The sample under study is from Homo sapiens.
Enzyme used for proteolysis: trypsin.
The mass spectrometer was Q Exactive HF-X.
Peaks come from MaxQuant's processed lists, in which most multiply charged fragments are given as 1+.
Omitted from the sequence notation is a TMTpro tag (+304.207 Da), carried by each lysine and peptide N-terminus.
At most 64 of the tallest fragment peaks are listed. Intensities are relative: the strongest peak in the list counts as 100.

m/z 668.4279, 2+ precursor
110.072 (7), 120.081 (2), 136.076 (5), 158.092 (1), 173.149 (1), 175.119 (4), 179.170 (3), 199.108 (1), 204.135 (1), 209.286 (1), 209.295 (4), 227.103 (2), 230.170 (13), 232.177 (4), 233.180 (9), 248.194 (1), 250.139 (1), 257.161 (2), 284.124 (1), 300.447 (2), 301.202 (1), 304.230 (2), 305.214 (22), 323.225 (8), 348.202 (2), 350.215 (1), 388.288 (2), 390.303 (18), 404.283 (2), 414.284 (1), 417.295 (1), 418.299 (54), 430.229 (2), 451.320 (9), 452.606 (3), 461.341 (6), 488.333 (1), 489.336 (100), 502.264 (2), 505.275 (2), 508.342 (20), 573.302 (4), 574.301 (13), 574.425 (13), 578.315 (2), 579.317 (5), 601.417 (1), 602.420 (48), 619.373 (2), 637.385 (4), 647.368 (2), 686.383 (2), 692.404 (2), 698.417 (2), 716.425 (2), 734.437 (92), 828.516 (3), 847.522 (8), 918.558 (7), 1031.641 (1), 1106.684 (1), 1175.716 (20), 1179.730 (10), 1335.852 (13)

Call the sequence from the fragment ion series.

The uncharged mass of the precursor at m/z 668.4279 (2+) is 1334.841 Da.

The y series is read from the C-terminus and starts from water plus a proton (19.018):
y1 451.320: +432.302 = K(+304.21)
y2 508.342: +57.022 = G
y3 637.385: +129.043 = E
y4 734.437: +97.052 = P
y5 847.522: +113.085 = L/I
y6 918.558: +71.036 = A
Taking the last y ion from MH+ leaves 417.29 = L/I with the terminal +304.21

The b series goes from the N-terminus, and its starting value is a proton (1.007):
b1 418.299: +417.292 = L/I with the terminal +304.21
b2 489.336: +71.037 = A
b3 602.420: +113.084 = L/I
b5 828.516: +226.096 = possibly E + P (order not shown)
The last b ion falls 489.32 short of MH+ minus water, which corresponds to possibly G + K(+304.21) (order not shown)

The peptide LAIPEGK is the match, with a theoretical mass of 1334.842 Da. The mass differences alone cannot distinguish L from I.

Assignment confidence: 98%
Fragment annotation: 451.32 y1 | 508.34 y2 | 637.39 y3 | 734.44 y4 | 847.52 y5 | 918.56 y6 | 418.30 b1 | 489.34 b2 | 602.42 b3 | 828.52 b5 | 619.37 y3-H2O | 716.43 y4-H2O | 390.30 a1 | 461.34 a2 | 574.43 a3 | 1335.85 precursor | 199.11 internal PE-CO | 227.10 internal PE | 284.12 internal PEG | 305.21 intact tag